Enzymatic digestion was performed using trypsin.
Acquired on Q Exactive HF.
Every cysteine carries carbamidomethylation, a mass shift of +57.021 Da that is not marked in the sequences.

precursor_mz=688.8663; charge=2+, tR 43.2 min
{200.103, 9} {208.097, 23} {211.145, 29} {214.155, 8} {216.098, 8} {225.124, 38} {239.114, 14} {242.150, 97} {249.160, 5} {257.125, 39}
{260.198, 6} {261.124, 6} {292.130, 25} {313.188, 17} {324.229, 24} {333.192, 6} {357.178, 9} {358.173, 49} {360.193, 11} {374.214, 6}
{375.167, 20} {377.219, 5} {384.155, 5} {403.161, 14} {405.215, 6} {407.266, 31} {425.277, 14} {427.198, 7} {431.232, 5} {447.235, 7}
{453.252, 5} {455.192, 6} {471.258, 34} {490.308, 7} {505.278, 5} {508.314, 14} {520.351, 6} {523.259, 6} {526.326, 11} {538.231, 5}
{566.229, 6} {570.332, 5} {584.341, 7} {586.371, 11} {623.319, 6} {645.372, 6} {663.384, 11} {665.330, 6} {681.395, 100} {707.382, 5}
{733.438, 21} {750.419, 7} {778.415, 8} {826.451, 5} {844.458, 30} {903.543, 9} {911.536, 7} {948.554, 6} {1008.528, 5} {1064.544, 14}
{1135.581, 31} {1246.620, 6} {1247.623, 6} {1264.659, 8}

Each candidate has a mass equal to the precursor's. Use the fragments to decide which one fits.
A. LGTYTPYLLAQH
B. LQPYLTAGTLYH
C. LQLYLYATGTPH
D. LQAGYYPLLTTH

Candidate D.

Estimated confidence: 0.99
Labelled peaks:
mz,ion
200.10,internal-QA
211.15,internal-PL
214.16,a2
225.12,b2-NH3
239.11,y2-H2O
242.15,b2
257.13,y2
261.12,internal-YP
292.13,internal-AGY
313.19,b3
324.23,internal-PLL
358.17,y3
384.16,internal-GYY
425.28,internal-PLLT
453.25,y4-H2O
455.19,internal-AGYY
471.26,y4
526.33,internal-PLLTT
584.34,y5
623.32,y11-H2O 2+
663.38,y6-H2O
681.40,y6
826.45,y7-H2O
844.46,y7
1064.54,y9
1135.58,y10
1246.62,y11-NH3
1247.62,y11-NH3 13C